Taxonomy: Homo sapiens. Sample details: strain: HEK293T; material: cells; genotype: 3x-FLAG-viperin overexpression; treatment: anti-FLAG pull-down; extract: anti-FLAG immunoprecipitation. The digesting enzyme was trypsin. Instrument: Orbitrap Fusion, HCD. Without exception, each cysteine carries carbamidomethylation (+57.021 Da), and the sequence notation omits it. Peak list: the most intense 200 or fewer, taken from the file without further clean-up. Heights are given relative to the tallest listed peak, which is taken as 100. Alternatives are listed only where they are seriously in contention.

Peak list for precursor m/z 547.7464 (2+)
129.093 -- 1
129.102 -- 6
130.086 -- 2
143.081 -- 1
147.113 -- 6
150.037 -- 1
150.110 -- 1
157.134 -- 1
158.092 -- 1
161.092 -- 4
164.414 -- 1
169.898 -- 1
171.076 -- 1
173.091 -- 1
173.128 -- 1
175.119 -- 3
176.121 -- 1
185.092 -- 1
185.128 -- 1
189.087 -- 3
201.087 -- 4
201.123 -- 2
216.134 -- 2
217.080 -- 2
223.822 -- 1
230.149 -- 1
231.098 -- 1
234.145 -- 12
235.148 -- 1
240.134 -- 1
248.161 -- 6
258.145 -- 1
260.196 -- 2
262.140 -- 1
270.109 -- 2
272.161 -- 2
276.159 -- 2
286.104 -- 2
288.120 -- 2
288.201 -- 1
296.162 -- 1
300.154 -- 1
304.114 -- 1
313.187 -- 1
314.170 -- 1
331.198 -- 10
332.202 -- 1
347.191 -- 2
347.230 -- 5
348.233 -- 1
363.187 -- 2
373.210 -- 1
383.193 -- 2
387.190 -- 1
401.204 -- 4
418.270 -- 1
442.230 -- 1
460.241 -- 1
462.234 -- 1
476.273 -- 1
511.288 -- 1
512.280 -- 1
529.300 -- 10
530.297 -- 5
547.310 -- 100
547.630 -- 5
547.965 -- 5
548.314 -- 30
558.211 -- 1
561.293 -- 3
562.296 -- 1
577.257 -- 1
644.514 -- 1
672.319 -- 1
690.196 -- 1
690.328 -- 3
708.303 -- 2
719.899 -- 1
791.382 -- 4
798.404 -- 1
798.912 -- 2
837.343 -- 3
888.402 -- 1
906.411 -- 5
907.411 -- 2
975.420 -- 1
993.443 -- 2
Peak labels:
- y1, 147.113
- y2, 234.145
- y3, 331.198
- y4, 460.241
- y5, 561.293
- y6, 690.328
- y7, 791.382
- y8, 906.411
- y9, 993.443
- b2, 189.087
- b3, 304.114
- y1-H2O, 129.102
- y1-NH3, 130.086
- y2-H2O, 216.134
- y3-H2O, 313.187
- y3-NH3, 314.170
- y4-H2O, 442.230
- y6-H2O, 672.319
- y7-H2O++, 387.190
- y8-H2O, 888.402
- y9-H2O, 975.420
- b2-H2O, 171.076
- b3-H2O, 286.104
- a2, 161.092
- internal PS, 185.092
- internal DT, 217.080
- internal TE, 231.098
- y2 M+1, 235.148
- y3 M+1, 332.202
- y5 M+1, 562.296
- y8 M+1, 907.411
Peptide: TSDTETEPSK
Reliability: confident
Other possibilities: none
Theoretical neutral mass: 1093.4775 Da
Error: +0.7 ppm
Matched intensity: 26%
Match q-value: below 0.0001
Order taken from the database: none